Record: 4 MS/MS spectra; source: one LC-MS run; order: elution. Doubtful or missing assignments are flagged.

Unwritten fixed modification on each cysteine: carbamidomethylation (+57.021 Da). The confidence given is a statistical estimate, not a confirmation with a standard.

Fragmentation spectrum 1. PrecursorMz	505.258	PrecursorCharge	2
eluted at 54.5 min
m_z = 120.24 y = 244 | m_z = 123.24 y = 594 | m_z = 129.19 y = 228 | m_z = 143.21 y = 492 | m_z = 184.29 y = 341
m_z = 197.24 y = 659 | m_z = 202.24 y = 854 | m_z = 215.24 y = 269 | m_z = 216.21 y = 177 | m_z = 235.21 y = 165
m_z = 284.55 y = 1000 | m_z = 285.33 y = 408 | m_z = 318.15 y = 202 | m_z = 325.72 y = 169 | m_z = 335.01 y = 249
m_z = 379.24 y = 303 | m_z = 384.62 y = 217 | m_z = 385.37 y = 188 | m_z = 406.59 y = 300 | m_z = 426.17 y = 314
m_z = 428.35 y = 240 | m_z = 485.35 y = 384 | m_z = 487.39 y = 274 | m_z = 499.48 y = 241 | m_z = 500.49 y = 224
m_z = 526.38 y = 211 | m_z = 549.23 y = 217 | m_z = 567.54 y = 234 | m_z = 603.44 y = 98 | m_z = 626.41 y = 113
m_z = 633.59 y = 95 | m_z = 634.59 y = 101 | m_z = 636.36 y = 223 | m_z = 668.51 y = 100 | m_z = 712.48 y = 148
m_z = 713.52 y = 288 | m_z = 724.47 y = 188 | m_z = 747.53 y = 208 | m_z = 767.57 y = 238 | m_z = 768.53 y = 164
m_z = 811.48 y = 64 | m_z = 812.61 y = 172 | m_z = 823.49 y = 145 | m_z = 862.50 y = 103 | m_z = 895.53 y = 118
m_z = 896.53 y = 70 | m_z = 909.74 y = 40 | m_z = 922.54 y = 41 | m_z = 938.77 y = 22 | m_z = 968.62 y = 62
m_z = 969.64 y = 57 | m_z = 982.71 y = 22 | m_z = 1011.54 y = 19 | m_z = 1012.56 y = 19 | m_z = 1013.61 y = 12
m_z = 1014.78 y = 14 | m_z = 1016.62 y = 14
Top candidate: not identified

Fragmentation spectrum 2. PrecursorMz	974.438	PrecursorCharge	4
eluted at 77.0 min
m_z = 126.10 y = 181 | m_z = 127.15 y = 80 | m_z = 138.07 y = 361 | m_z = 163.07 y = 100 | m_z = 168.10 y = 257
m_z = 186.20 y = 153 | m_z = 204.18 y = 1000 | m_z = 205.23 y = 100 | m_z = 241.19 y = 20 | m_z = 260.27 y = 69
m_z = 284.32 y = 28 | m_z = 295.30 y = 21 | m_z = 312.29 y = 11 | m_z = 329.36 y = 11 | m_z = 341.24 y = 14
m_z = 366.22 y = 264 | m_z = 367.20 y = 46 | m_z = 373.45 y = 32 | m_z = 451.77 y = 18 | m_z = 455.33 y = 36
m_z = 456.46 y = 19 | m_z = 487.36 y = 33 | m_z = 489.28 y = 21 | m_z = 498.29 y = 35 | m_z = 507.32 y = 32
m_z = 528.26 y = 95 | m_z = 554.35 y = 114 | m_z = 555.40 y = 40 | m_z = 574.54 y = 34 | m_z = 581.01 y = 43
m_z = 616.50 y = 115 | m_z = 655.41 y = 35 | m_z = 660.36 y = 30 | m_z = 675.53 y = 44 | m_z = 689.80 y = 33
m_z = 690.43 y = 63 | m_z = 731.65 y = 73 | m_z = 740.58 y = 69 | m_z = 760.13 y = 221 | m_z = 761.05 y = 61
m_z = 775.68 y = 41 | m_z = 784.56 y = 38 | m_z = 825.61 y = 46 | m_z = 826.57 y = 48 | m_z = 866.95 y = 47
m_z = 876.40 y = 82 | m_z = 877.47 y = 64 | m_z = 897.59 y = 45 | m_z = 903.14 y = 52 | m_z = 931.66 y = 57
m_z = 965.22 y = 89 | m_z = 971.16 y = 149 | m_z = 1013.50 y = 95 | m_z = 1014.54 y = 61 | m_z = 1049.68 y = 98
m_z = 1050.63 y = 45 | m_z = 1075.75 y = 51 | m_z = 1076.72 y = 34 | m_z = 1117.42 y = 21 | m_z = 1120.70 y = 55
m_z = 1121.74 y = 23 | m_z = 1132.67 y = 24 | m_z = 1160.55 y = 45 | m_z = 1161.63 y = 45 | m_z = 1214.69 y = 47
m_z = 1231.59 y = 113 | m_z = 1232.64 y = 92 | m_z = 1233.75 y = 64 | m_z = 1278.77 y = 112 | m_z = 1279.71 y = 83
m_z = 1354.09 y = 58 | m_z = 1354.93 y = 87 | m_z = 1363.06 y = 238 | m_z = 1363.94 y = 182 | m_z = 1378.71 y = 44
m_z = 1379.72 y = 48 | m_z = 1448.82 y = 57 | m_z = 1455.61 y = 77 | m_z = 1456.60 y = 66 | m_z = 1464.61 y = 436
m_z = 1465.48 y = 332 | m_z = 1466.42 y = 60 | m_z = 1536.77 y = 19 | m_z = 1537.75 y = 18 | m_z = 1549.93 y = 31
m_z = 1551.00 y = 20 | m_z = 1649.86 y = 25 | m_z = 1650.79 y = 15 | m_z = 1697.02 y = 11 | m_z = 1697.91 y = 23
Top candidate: unidentified

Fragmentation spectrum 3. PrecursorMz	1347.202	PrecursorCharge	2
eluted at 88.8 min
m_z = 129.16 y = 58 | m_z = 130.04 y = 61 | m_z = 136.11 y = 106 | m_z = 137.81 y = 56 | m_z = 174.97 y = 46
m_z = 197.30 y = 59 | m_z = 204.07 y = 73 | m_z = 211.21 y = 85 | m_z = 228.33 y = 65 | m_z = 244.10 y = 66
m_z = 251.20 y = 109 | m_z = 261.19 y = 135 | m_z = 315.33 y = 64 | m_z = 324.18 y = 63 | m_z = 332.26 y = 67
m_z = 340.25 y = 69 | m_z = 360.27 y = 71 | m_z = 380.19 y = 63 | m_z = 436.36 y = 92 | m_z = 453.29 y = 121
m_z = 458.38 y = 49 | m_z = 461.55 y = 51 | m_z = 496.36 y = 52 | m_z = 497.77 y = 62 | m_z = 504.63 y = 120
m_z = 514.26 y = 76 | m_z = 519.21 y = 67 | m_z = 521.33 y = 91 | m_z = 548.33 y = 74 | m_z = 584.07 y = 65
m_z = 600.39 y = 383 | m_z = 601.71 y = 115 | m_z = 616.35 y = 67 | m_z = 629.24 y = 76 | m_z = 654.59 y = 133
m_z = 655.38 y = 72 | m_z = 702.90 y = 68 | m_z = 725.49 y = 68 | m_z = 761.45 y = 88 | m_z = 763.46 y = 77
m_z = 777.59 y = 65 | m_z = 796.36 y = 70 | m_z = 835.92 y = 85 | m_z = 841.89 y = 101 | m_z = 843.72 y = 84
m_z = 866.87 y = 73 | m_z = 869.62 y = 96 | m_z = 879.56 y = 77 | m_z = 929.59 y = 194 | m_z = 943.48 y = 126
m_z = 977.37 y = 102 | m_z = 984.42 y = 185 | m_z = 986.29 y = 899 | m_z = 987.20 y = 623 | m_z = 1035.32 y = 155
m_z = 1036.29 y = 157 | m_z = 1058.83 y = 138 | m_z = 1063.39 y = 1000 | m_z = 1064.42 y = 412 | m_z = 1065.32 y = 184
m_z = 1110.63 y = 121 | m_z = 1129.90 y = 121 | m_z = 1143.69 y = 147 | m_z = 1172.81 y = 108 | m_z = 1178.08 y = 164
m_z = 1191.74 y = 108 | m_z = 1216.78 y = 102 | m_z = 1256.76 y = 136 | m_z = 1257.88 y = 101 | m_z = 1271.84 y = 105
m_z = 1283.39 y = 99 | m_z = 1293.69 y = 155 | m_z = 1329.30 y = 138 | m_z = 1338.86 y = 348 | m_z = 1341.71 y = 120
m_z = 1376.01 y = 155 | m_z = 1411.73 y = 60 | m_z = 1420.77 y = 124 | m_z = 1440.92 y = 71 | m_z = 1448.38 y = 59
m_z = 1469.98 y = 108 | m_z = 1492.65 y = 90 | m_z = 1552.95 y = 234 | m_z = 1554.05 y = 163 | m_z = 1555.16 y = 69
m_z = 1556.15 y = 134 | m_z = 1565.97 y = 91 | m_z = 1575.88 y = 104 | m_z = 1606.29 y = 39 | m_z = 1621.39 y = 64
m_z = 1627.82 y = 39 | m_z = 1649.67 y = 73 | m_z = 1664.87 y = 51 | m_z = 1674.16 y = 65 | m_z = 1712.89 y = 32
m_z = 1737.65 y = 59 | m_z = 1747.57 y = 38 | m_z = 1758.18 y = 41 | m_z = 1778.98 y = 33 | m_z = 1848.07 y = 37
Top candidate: no confident match

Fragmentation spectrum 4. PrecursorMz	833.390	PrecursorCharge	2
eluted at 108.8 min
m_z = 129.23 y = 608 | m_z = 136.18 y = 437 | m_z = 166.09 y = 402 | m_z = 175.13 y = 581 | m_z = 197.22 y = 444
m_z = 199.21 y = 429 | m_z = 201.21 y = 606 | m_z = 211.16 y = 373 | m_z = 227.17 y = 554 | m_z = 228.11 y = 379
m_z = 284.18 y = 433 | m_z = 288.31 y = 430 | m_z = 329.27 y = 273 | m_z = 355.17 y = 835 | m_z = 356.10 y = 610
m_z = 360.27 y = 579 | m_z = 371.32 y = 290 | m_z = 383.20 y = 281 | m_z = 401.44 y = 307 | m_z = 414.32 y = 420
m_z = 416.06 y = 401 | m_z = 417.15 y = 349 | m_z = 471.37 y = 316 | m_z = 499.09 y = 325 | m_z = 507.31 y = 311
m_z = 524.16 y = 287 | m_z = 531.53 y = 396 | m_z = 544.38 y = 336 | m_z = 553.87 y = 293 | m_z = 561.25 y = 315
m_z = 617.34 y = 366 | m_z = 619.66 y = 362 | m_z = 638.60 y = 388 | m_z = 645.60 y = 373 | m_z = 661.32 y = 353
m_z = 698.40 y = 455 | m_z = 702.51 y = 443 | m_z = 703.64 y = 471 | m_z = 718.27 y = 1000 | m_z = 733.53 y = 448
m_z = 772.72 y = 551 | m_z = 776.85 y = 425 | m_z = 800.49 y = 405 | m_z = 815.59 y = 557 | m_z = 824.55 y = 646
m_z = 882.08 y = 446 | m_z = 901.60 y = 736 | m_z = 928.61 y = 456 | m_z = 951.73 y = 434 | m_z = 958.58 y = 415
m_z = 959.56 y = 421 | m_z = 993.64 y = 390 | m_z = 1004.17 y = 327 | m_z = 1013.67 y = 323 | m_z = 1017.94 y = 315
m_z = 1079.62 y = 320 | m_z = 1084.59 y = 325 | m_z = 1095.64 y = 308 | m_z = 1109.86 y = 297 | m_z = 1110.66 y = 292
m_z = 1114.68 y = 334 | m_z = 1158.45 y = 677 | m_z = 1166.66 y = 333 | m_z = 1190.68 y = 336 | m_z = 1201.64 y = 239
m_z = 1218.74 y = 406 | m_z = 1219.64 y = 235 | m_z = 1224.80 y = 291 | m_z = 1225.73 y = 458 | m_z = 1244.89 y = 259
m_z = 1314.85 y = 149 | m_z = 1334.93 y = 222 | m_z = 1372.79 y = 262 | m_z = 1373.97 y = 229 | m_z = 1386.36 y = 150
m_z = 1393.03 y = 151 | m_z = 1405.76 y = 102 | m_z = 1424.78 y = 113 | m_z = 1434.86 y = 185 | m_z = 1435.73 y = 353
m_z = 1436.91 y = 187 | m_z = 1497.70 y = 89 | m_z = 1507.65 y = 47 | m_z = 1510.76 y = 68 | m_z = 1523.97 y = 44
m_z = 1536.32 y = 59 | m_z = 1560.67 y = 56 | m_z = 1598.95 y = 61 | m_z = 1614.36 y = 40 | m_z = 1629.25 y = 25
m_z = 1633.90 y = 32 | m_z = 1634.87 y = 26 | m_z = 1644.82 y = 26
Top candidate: no confident match

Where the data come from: Species sampled: Arabidopsis thaliana. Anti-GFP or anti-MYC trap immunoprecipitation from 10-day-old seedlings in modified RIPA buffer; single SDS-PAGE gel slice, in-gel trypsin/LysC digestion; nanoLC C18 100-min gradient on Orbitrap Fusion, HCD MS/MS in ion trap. Experimental condition: material: seedlings; time: 10 days old. The digest was prepared with trypsin. The instrument used was Orbitrap Fusion. Fragment masses are of low resolution, good to about 0.5 m/z.